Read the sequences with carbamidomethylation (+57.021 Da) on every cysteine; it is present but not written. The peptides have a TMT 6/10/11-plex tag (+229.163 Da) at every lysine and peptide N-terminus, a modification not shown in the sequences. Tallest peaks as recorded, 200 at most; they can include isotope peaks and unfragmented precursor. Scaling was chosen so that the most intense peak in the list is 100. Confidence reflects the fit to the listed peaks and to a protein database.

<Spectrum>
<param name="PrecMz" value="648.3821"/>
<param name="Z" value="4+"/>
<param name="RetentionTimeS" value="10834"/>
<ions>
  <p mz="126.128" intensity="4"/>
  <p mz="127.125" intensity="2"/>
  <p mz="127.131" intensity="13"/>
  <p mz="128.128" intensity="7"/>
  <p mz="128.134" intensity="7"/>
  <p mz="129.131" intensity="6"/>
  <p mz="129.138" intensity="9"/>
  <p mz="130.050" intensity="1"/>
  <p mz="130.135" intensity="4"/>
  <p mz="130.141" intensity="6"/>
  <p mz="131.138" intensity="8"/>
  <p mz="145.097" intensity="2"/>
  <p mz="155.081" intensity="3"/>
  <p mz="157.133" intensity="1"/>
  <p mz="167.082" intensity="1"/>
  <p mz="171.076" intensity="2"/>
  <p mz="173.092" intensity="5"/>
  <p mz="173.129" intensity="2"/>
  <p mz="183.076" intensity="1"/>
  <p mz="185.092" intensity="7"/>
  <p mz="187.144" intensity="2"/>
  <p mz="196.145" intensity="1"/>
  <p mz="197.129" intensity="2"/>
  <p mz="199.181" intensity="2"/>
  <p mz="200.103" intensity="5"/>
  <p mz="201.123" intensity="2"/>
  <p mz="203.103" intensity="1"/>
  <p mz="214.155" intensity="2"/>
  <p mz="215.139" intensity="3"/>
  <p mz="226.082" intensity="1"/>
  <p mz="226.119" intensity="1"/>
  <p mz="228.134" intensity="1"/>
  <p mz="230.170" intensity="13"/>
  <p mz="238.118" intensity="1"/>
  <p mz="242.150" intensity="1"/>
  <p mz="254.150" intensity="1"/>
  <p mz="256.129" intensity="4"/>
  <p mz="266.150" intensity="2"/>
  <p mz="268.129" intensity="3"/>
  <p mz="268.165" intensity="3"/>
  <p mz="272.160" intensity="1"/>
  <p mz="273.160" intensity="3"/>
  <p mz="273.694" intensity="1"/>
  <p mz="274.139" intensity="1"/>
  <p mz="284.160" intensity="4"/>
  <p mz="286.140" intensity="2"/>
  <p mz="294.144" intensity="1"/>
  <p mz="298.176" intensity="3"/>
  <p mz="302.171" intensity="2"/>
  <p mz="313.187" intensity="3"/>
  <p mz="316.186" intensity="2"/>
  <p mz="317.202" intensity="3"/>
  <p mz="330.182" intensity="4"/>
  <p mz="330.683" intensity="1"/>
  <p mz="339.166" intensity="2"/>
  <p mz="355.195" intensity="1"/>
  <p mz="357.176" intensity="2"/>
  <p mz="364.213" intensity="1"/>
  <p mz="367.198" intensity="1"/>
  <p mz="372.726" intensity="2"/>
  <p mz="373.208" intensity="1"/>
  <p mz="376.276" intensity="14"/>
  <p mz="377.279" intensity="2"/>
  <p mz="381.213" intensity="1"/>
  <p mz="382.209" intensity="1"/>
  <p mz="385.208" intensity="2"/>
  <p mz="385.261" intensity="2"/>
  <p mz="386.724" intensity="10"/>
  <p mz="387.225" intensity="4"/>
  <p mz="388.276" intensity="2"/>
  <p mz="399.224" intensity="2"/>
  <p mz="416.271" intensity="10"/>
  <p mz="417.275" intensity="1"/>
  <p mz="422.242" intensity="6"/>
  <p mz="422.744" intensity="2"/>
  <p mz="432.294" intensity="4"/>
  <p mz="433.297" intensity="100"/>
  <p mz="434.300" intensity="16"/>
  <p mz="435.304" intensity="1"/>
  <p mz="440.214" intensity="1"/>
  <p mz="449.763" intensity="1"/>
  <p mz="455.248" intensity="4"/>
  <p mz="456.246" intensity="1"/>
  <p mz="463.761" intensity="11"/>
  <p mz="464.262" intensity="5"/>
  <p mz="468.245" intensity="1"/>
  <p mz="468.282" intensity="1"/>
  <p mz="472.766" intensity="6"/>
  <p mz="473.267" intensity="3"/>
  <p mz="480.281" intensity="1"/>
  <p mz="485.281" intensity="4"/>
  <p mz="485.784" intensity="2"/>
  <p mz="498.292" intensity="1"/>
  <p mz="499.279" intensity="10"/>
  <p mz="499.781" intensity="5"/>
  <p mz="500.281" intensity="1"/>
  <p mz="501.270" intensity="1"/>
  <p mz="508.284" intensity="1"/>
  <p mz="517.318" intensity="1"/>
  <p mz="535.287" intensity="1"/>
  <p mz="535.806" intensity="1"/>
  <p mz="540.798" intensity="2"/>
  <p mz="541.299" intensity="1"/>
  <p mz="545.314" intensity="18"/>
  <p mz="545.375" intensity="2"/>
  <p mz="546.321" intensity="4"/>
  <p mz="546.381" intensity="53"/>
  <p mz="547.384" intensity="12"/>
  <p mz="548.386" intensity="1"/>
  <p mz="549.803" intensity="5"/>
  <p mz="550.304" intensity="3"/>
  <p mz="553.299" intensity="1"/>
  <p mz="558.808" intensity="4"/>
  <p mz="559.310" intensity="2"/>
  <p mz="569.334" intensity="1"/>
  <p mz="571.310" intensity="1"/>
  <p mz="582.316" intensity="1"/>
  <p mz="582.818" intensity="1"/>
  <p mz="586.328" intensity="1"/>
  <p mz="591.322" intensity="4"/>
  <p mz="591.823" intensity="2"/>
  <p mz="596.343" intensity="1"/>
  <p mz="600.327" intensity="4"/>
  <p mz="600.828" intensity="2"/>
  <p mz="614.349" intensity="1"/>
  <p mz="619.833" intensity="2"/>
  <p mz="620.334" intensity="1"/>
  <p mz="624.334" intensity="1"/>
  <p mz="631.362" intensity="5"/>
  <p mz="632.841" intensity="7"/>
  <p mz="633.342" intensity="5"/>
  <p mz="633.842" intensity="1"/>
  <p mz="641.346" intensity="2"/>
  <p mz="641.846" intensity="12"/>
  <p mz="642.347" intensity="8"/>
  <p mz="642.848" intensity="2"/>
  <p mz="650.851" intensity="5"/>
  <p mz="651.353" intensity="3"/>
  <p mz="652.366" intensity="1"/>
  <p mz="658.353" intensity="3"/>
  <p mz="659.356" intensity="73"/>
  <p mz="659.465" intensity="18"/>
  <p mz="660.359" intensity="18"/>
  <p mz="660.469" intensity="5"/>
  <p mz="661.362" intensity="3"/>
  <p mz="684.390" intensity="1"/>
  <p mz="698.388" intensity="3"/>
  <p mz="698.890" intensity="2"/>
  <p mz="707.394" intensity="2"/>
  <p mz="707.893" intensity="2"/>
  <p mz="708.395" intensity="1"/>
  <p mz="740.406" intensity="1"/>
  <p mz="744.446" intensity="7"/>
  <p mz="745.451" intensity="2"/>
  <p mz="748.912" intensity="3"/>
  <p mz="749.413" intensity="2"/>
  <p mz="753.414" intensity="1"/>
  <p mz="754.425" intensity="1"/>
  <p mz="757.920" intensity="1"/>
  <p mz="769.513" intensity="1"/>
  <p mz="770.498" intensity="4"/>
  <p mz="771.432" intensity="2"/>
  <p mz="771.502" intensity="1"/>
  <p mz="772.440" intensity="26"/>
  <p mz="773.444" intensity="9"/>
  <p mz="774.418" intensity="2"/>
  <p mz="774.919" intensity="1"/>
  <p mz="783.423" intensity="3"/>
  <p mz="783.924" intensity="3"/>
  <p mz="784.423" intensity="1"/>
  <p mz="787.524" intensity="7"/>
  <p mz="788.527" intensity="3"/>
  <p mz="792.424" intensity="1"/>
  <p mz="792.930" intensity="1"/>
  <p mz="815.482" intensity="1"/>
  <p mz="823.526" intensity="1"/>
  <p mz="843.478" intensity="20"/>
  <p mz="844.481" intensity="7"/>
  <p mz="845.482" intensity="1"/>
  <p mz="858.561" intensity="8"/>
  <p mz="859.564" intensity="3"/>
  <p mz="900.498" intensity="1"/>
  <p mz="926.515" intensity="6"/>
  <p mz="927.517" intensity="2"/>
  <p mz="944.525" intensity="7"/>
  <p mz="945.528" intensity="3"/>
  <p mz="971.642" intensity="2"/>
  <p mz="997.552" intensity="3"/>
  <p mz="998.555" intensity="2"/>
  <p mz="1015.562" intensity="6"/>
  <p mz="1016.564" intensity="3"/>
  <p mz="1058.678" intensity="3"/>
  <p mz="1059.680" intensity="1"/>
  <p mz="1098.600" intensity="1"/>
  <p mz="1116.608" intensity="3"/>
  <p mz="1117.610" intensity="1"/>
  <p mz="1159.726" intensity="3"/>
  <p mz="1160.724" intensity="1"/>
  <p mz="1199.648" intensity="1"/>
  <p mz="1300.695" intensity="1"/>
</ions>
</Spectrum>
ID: SVENLATATTTLTSLAQLLGK
Confidence in the match: 99%
Elemental formula: C108[13C]8H202N26[15N]2O37
Calculated monoisotopic mass: 2589.4995 Da
Error: -0.1 ppm
Share of listed intensity explained: 72%
Backbone bonds with an ion: 18 of 20
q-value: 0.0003
Source protein: GPI-anchor transamidase component PIGS (PIGS, Q96S52)
Position in protein: 431-451
Protein's organism: Homo sapiens
Precursor neutral mass: 2589.499 Da
Annotated peaks:
126.128	tag reporter
127.125	tag reporter
127.131	tag reporter
128.128	tag reporter
128.134	tag reporter
129.131	tag reporter
129.138	tag reporter
130.135	tag reporter
130.141	tag reporter
131.138	tag reporter
145.097	int. AT-CO
155.081	int. AT-H2O
173.092	int. AT
173.129	int. SL-CO
185.092	int. TT-H2O
187.144	int. TL-CO
197.129	int. TL-H2O
200.103	int. AQ
201.123	int. SL
203.103	int. TT
214.155	int. QL-CO
215.139	int. TL
228.134	int. NL
230.170	intact tag
242.150	int. QL
254.150	int. SLA-H2O
256.129	int. TAT-H2O
272.160	int. SLA
273.694	y3^2
274.139	int. TAT
284.160	int. LTS-H2O
298.176	int. TTL-H2O
302.171	int. LTS
313.187	int. LAQ
316.186	int. TTL
317.202	b1
339.166	int. ENL-H2O
357.176	int. ENL
373.208	int. TSLA
376.276	y1
377.279	y1 M+1
388.276	a2
416.271	b2
417.275	b2 M+1
433.297	y2
434.300	y2 M+1
435.304	y2 M+2
456.246	int. VENL
517.318	a3
545.314	b3
546.321	b3 M+1
546.381	y3
547.384	y3 M+1
548.386	y3 M+2
569.334	y20^4
631.362	a4
641.346	b4-H2O
659.356	b4
659.465	y4
660.359	b4 M+1
660.469	y4 M+1
661.362	b4 M+2
744.446	a5
745.451	a5 M+1
754.425	b5-H2O
770.498	y5-NH3
771.502	y5-NH3 M+1
772.440	b5
773.444	b5 M+1
787.524	y5
788.527	y5 M+1
815.482	y14-NH3^2
843.478	b6
844.481	b6 M+1
845.482	b6 M+2
858.561	y6
859.564	y6 M+1
926.515	b7-H2O
927.517	b7-H2O M+1
944.525	b7
945.528	b7 M+1
971.642	y7
997.552	b8-H2O
998.555	b8-H2O M+1
1015.562	b8
1016.564	b8 M+1
1058.678	y8
1059.680	y8 M+1
1098.600	b9-H2O
1116.608	b9
1117.610	b9 M+1
1159.726	y9
1160.724	y9 M+1
1199.648	b10-H2O
1300.695	b11-H2O

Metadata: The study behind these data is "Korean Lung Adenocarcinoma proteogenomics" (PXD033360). Species: Homo sapiens. Peptides were produced with trypsin as the protease. Data were collected with HCD fragmentation on Q Exactive.